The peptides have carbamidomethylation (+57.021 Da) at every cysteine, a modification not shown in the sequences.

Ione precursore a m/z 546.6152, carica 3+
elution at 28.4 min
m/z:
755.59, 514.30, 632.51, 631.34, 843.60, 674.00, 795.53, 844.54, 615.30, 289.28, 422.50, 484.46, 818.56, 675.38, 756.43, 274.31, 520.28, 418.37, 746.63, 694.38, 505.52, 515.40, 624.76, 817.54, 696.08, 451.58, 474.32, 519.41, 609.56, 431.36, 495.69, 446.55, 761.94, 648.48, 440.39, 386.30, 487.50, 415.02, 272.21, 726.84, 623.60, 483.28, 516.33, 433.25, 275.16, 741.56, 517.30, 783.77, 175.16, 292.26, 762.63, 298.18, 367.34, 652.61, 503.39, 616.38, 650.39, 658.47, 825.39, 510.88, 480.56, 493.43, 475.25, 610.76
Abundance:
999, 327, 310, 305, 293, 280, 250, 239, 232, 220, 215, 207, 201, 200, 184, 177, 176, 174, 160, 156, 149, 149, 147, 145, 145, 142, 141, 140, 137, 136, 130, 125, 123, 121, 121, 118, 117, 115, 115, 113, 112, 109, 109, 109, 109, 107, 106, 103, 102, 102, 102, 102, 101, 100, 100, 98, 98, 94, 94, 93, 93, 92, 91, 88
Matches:
1. KYEVQFPAEKENR (99%)
Modified residues: none
Elemental formula: C73H112N20O23
Calculated mass: 1636.8209 Da
Bonds covered: 9 of 12
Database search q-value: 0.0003
Neutral mass: 1636.824 Da
Assigned peaks: y1 = 175.16, y2 = 289.28, b2 = 292.26, y3 = 418.37, y7++ = 422.50, b4 = 520.28, y10++ = 609.56, b5-NH3 = 631.34, b5 = 648.48, y11++ = 674.00, y5 or b11++ = 675.38, y6 or y12-H2O++ = 746.63, y12++ = 755.59, b6 = 795.53, y7 = 843.60

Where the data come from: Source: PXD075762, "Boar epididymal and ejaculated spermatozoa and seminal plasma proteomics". Material from Sus scrofa domesticus was analysed. Experimental condition: strain: Pietrain; material: epididymal spermatozoa; health: mature fertile; fraction: gel band 17; extract: SDS extraction, SDS-PAGE in-gel tryptic digest. Digestion protease: trypsin. Spectra were recorded on LTQ Orbitrap Velos using CID fragmentation. Expect fragment mass errors of up to 0.5 m/z.